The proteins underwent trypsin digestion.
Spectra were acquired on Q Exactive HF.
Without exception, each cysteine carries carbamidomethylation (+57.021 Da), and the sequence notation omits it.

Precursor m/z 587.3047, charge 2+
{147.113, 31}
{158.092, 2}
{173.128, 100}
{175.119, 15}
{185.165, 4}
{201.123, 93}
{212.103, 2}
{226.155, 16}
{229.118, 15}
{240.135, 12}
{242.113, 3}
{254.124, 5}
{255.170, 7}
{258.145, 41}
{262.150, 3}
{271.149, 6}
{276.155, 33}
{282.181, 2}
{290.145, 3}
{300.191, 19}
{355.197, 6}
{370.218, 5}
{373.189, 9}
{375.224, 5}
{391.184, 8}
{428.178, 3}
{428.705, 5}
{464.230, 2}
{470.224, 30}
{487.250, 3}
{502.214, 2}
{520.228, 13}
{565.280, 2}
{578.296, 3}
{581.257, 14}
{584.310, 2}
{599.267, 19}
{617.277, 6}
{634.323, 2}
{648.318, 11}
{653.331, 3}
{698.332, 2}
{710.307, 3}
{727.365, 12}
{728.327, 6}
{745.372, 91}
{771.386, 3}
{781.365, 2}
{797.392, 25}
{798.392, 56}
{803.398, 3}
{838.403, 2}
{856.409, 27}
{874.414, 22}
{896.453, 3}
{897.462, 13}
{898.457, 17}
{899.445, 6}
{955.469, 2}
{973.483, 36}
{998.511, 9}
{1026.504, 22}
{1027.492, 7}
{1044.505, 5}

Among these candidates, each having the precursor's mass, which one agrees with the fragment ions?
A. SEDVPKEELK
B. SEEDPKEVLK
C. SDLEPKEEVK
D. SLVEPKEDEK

D

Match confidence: 99%
Peaks accounted for: 147.113 -> y1; 276.155 -> y2; 391.184 -> y3; 520.228 -> y4; 648.318 -> y5; 745.372 -> y6; 373.189 -> y6(2+); 874.414 -> y7; 973.483 -> y8; 487.250 -> y8(2+); 201.123 -> b2; 300.191 -> b3; 898.457 -> b8; 1027.492 -> b9; 258.145 -> y2-18; 502.214 -> y4-18; 727.365 -> y6-18; 856.409 -> y7-18; 428.705 -> y7-18(2+); 955.469 -> y8-18; 282.181 -> b3-18; 173.128 -> a2; 578.296 -> parent-18(2+); 226.155 -> internal-PK; 229.118 -> internal-VE; 355.197 -> internal-EPK; 470.224 -> internal-PKED; 599.267 -> internal-PKEDE